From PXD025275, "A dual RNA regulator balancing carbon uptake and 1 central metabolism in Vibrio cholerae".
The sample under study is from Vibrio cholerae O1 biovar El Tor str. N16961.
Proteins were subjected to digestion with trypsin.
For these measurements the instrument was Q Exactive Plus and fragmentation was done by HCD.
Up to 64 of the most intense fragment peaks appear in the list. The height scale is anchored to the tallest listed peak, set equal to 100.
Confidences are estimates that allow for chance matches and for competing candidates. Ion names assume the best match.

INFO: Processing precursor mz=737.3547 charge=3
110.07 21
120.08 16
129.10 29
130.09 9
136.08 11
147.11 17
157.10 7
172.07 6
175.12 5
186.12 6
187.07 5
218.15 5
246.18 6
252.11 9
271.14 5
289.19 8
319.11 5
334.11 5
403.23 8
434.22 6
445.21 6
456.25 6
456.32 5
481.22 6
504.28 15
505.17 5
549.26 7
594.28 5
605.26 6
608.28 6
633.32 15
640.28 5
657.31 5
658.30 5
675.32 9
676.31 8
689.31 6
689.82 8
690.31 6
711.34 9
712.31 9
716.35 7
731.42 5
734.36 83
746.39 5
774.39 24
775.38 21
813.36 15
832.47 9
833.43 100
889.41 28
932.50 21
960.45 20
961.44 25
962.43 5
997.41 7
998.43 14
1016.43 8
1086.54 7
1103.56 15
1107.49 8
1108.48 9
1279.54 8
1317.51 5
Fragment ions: immonium F (120.08); y1-18 (129.10); y1-17 (130.09); y1 (147.11); GN internal (172.07); AD internal (187.07); y2 (218.15); GNV internal (271.14); y3 (289.19); M(ox)GN internal (319.11); DAM(ox) internal (334.11); y4 (403.23); b8^2+ (445.21); y5 (504.28); y6 (633.32); b6-18 (657.31); b6 (675.32); b13^2+ (689.31); b13^2+ 13C (689.82); y7-18 (716.35); y7 (734.36); a7 (746.39); b7 (774.39); y8 (833.43); b8 (889.41); y9 (932.50); b9 (960.45); b18^2+ (961.44); y11-17 (1086.54); y11 (1103.56); b10 (1107.49)
Best match: FADRNAVDAM(ox)GNVVTETNAAK
Assignment confidence: 0.99
Modified residues: oxidation on M10 | Formula: C91H148N28O34S | Calculated mass: 2209.0433 Da | Backbone bonds with an ion: 14 of 20 | Protein match: Outer membrane protein U (ompU, P0C6Q6) | Taxon: Vibrio cholerae | Precursor neutral mass: 2209.042 Da | Residues whose order the peaks leave open: F1-A6, G11-N12